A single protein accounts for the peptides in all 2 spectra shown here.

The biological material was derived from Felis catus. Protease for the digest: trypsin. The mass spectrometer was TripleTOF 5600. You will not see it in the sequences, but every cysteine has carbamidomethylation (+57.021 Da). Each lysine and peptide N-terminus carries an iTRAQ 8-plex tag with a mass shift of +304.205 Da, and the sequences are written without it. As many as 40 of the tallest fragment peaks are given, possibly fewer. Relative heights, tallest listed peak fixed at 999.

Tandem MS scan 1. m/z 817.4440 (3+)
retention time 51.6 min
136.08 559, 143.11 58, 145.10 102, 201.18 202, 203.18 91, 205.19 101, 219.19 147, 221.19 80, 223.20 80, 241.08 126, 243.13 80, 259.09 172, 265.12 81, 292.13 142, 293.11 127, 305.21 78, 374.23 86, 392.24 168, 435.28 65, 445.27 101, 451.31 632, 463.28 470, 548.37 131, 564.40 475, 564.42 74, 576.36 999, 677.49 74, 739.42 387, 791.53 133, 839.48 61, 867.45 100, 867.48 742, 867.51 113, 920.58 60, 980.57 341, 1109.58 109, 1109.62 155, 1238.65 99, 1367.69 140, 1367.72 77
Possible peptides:
1. SAIYQLEEEYENLLK (very strong, 99%)
Labelled peaks:
Imm-Y 136.08
EE-H2O internal 241.08
EE internal 259.09
EY-CO internal 265.12
EY internal 293.11
cleaved tag 305.21
b1 392.24
a2 435.28
b2-H2O 445.27
y1 451.31
b2 463.28
a3 548.37
y2 564.40
b3 576.36
y3 677.49
b4 739.42
y4 791.53
a5 839.48
b5 867.48
y5 920.58
b6 980.57
b7 1109.62
b8 1238.65
b9 1367.69

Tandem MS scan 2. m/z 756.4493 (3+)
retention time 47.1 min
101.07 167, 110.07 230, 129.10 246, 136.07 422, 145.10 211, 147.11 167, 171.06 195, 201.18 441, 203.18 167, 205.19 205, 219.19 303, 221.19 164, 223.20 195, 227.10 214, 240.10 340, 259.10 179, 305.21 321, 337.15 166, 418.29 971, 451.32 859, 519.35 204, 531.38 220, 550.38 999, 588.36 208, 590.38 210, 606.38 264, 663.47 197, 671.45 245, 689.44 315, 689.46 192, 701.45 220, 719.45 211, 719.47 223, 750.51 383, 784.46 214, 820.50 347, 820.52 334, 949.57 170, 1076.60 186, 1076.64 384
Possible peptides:
1. ITSLTQQLEQASIVK (very strong, 99%)
Labelled peaks:
Imm-Q 101.07
b1 418.29
y1 451.32
b2 519.35
y2 550.38
b3-H2O 588.36
b3 606.38
y3 663.47
b4-H2O 701.45
b4 719.47
y4 750.51
b5 820.52
b7 1076.64

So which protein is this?
SH3 domain-containing protein (DSP, A0ABI7XPD1).